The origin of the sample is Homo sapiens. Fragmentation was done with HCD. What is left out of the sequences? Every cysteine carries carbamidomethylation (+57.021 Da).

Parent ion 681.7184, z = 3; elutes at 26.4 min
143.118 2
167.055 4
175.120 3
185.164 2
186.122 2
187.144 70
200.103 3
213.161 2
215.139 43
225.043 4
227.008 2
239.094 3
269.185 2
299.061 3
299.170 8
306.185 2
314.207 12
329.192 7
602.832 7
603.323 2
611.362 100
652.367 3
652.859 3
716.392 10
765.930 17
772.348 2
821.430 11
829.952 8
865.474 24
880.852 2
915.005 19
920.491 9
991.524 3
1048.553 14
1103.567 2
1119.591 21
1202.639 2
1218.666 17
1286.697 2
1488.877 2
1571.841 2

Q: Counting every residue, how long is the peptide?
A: Residue count: 20.

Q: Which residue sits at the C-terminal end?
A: R, that is, arginine.

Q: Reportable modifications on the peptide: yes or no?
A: Negative.

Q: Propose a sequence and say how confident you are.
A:
1) TLVAQVQVGRPAPDPGKPGR (0.98)

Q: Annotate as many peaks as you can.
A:
m/z 611.362: y6
m/z 187.144: a2
m/z 215.139: b2
m/z 865.474: y17^2+
m/z 915.005: y18^2+
m/z 765.930: y15^2+
m/z 314.207: b3
m/z 821.430: y16-NH3^2+
m/z 716.392: y14^2+
m/z 829.952: y16^2+
m/z 299.170: int. VAQ
m/z 602.832: y12^2+
m/z 329.192: y3
m/z 991.524: y10
m/z 200.103: int. AQ
m/z 652.367: y13^2+
m/z 175.120: y1
m/z 306.185: y6^2+
m/z 1286.697: y13-NH3
m/z 185.164: int. LV-CO
m/z 186.122: int. GK
m/z 213.161: int. LV

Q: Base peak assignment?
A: The peak at m/z 611.362 belongs to y6, i.e. the last 6 residues (PGKPGR), charge 1+.